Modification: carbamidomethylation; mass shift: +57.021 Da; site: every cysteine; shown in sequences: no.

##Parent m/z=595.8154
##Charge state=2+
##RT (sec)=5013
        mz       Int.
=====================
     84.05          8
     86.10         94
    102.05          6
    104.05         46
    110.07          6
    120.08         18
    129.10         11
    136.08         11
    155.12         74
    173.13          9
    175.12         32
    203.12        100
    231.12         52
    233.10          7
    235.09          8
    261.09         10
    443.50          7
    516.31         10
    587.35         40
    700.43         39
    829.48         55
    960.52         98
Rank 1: VMMELAEVLR
Confidence: firm
Lower-ranked matches: none
PTMs: none
Formula: C51H91N13O15S2
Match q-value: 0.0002
Precursor neutral mass: 1189.616 Da
Ion assignments:
* 84.05 = E-H2O immonium
* 86.10 = L/I immonium
* 102.05 = E immonium
* 104.05 = M immonium
* 175.12 = y1
* 203.12 = a2
* 231.12 = b2
* 233.10 = internal ME-CO
* 261.09 = internal ME
* 516.31 = y4
* 587.35 = y5
* 700.43 = y6
* 829.48 = y7
* 960.52 = y8

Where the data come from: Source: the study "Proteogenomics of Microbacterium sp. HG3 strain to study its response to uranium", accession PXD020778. Taxon: Microbacterium sp. Proteins were separated by SDS-PAGE, gel bands were excised and digested with trypsin, and peptides were analysed by nanoLC-MS/MS with a 180-min gradient on a Q Exactive HF. Enzymatic digestion was performed using trypsin. Note that the instrument was Q Exactive HF.